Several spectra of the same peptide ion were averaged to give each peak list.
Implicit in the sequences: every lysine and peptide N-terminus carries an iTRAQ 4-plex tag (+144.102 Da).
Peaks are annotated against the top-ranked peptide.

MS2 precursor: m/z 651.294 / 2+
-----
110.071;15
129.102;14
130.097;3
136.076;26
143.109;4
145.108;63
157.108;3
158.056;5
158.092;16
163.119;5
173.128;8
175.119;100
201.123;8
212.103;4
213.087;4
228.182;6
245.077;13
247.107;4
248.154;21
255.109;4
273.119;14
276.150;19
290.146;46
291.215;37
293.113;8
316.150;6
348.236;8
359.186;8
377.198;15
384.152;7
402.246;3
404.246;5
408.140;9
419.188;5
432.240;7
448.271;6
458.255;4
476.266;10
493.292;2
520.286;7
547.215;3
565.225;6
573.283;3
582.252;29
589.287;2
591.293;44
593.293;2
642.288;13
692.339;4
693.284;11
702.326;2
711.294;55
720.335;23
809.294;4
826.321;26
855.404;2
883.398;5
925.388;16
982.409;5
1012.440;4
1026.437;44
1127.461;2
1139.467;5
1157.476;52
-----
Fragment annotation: 175.12 y1, 290.15 y2, 419.19 y3, 582.25 y4, 711.29 y5, 826.32 y6, 925.39 y7, 1026.44 y8, 276.15 b1, 377.20 b2, 476.27 b3, 591.29 b4, 720.34 b5, 883.40 b6, 1012.44 b7, 1127.46 b8, 157.11 y1-H2O, 158.09 y1-NH3, 273.12 y2-NH3, 565.23 y4-NH3, 693.28 y5-H2O, 809.29 y6-NH3, 359.19 b2-H2O, 458.26 b3-H2O, 573.28 b4-H2O, 702.33 b5-H2O, 248.15 a1, 448.27 a3, 692.34 a5, 855.40 a6, 642.29 parent-H2O++, 173.13 int. TV-CO, 201.12 int. TV, 245.08 int. DE, 293.11 int. EY, 316.15 int. TVD, 408.14 int. DEY, 136.08 imm Y, 145.11 cleaved tag
Leading candidate: MTVDEYEDR, 0.99
PTMs: only the fixed ones
Molecular formula: C51[13C]3H84N13[15N]O21S
Share of listed intensity explained: 77%
Bonds covered: 8 of 8
Residues whose order the peaks leave open: none

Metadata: Taxonomy: Plasmodium falciparum. Fragmentation was done with HCD.